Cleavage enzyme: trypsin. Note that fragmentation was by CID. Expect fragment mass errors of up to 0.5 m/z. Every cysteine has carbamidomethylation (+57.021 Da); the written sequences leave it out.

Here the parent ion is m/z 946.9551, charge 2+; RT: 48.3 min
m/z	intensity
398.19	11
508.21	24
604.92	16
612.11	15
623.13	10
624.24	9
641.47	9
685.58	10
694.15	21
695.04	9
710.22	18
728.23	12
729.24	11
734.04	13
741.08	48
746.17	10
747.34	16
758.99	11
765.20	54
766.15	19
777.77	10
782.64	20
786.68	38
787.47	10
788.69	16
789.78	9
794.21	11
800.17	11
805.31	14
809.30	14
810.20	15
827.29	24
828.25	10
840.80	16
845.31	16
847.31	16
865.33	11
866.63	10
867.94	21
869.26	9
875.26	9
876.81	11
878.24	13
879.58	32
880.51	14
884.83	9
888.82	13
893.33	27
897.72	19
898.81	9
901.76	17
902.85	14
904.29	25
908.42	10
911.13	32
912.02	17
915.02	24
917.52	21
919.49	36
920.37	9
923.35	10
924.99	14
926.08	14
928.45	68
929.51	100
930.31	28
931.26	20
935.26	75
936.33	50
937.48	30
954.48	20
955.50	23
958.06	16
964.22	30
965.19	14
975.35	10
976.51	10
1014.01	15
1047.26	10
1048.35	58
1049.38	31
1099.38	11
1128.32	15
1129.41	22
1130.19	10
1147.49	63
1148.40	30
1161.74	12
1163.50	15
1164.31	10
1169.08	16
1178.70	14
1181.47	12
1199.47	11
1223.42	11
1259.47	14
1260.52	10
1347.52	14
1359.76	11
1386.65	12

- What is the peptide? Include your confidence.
  SAGDSQTVVIGLAADSGCGK
Probability correct: 99%

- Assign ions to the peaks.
  508.21 y(5)
623.13 y(6)
694.15 y(7)
695.04 y(7)+i
728.23 b(8)-18
746.17 b(8)
765.20 y(8)
766.15 y(8)+i
827.29 b(9)-18
845.31 b(9)
867.94 y(18)^2
878.24 y(9)
935.26 y(10)
936.33 y(10)+i
1048.35 y(11)
1049.38 y(11)+i
1147.49 y(12)
1148.40 y(12)+i
1181.47 b(13)-18
1199.47 b(13)
1347.52 y(14)

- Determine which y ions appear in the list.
  y5, y6, y7, y8, y9, y10, y11, y12, y14 and y18.